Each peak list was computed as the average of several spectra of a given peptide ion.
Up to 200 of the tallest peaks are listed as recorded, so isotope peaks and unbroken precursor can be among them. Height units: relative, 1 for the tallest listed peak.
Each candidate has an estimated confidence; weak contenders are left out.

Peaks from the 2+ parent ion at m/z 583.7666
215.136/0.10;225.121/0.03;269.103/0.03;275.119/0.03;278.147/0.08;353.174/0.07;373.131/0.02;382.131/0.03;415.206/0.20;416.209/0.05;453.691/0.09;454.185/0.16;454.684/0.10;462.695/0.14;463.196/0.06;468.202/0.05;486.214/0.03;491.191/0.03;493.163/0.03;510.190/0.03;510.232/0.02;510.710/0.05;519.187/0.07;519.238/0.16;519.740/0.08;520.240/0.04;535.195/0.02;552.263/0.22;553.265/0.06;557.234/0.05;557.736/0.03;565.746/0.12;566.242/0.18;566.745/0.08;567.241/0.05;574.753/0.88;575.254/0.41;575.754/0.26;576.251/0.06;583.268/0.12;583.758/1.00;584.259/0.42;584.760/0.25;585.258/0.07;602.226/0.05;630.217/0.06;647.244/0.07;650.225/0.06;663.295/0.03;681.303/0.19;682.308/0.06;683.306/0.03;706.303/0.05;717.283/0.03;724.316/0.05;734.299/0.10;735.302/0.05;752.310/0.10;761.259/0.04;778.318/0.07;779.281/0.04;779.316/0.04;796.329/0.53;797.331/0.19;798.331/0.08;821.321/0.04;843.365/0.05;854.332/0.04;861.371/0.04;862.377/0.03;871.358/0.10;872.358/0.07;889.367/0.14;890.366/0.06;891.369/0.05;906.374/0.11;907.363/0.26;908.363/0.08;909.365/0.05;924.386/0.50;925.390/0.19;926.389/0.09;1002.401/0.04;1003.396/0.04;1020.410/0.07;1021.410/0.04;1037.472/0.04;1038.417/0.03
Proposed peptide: ELQDEHHMK, probability 99%
Modified residues: none | Chemical formula: C48H75N15O17S | Share of listed intensity explained: 88% | Order not fixed by the main ion series: none
Ions assigned: 278.147 y2, 415.206 y3, 552.263 y4, 681.303 y5, 796.329 y6, 924.386 y7, 462.695 y7^2, 1037.472 y8, 519.238 y8^2, 486.214 b4, 752.310 b6, 889.367 b7, 1020.410 b8, 510.710 b8^2, 663.295 y5-18, 778.318 y6-18, 906.374 y7-18, 907.363 y7-17, 453.691 y7-18^2, 454.185 y7-17^2, 510.232 y8-18^2, 225.121 b2-18, 353.174 b3-18, 468.202 b4-18, 734.299 b6-18, 871.358 b7-18, 1002.401 b8-18, 215.136 a2, 724.316 a6, 861.371 a7, 574.753 precursor-18^2, 583.758 precursor^2, 269.103 int(HM), 275.119 int(HH), 373.131 int(QDE), 382.131 int(DEH), 510.190 int(QDEH), 519.187 int(DEHH), 535.195 int(EHHM), 416.209 y3 M+1, 454.684 y7-17^2 M+1, 463.196 y7^2 M+1, 519.740 y8^2 M+1, 520.240 y8^2 M+2, 553.265 y4 M+1, 575.254 precursor-18^2 M+1, 575.754 precursor-18^2 M+2, 576.251 precursor-18^2 M+3, 584.259 precursor^2 M+1, 584.760 precursor^2 M+2, 585.258 precursor^2 M+3, 682.308 y5 M+1, 683.306 y5 M+2, 735.302 b6-18 M+1, 779.316 y6-18 M+1, 797.331 y6 M+1, 798.331 y6 M+2, 862.377 a7 M+1, 872.358 b7-18 M+1, 890.366 b7 M+1, 891.369 b7 M+2, 908.363 y7-17 M+1, 909.365 y7-17 M+2, 925.390 y7 M+1, 926.389 y7 M+2, 1003.396 b8-18 M+1, 1021.410 b8 M+1

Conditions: organism=Zea mays. These are CID spectra.